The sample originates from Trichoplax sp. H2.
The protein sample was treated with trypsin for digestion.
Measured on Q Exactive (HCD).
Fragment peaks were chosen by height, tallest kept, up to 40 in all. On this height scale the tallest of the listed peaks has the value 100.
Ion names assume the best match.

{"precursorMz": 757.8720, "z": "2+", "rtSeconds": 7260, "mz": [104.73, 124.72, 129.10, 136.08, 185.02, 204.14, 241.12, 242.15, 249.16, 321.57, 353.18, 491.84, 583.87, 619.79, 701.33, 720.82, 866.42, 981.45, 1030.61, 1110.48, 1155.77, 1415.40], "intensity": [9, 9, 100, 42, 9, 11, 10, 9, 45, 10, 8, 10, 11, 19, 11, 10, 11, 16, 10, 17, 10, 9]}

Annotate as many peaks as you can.
y1-H2O at 129.10, Imm-Y at 136.08, y2 at 204.14, a2 at 249.16, y6-NH3^2 at 353.18, y11^2 at 619.79, y12^2 at 701.33, y8 at 866.42, y9 at 981.45, y10 at 1110.48

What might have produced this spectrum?
LYKEDGSLFEEGK
Estimated probability: 99%

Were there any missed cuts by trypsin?
Number missed: 1, directly after K3.